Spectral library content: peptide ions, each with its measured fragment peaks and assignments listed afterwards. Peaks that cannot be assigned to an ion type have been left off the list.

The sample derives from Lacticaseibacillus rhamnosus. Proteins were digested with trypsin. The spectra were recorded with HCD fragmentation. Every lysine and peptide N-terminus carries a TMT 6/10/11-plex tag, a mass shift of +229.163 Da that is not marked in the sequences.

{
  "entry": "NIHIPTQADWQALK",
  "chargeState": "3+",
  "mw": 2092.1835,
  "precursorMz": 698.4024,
  "peak_list": [[110.072,17,"imm(H)"],[159.092,13,"imm(W)"],[230.171,13,"intact tag"],[297.683,22,"b3++"],[309.156,12,"PTQ-H2O internal"],[327.167,15,"PTQ internal"],[354.224,13,"b4++"],[376.277,42,"y1"],[429.305,8,"a2"],[457.298,30,"b2"],[489.361,46,"y2"],[513.232,21,"PTQAD internal"],[517.304,13,"b7++"],[552.827,9,"b8++"],[560.398,78,"y3"],[594.357,85,"b3"],[610.336,38,"b9++"],[671.431,16,"y4-NH3"],[679.445,17,"a4"],[688.458,31,"y4"],[707.441,100,"b4"],[767.412,8,"b11++"],[874.537,17,"y5"],[989.566,21,"y6"],[1060.601,14,"y7"],[1219.672,8,"b9"]]
}
How sure: 99%

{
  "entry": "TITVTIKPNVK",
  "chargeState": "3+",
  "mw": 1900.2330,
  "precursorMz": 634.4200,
  "peak_list": [[230.170,100,"intact tag"],[331.218,18,"b1"],[376.276,25,"y1"],[608.411,32,"b7++"],[628.415,13,"precursor-H2O+++"],[628.748,17,"precursor-NH3+++"],[644.419,12,"b4"],[686.439,41,"y4"],[729.478,10,"y9++"],[786.025,10,"y10++"]]
}
How sure: 99%

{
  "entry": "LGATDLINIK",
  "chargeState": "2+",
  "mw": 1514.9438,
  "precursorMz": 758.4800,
  "peak_list": [[230.170,81,"intact tag"],[343.255,32,"b1"],[376.276,94,"y1"],[489.360,93,"y2"],[603.403,50,"y3"],[687.390,73,"b5"],[716.487,100,"y4"],[800.474,34,"b6"],[829.573,65,"y5"],[913.560,30,"b7"],[1027.603,29,"b8"],[1173.703,23,"y9"]]
}
How sure: 99%

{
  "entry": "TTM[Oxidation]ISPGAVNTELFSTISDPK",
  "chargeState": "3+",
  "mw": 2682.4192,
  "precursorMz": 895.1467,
  "peak_list": [[230.170,15,"intact tag"],[376.276,16,"y1"],[473.329,100,"y2"],[588.355,11,"y3"],[675.388,26,"y4"],[692.385,13,"b4"],[779.419,26,"b5"],[788.473,8,"y5"],[889.524,9,"y6"],[976.551,9,"y7"],[1004.532,21,"b8"],[1103.597,18,"b9"]]
}
How sure: 99%

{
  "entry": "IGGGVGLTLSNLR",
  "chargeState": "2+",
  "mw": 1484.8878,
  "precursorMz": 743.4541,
  "peak_list": [[175.119,45,"y1"],[230.170,96,"intact tag"],[271.177,12,"y2-NH3"],[315.260,38,"a1"],[343.254,53,"b1"],[385.220,8,"y3-NH3"],[400.276,13,"b2"],[514.319,10,"b4"],[585.395,12,"a5"],[613.385,17,"b5"],[670.411,20,"b6"],[734.447,33,"precursor-H2O++"],[783.492,23,"b7"],[866.527,7,"b8-H2O"],[873.516,16,"y8"],[884.541,27,"b8"],[997.621,12,"b9"],[1029.607,7,"y10"],[1084.658,8,"b10"],[1086.628,8,"y11"],[1143.649,100,"y12"],[1198.701,15,"b11"]]
}
How sure: 99%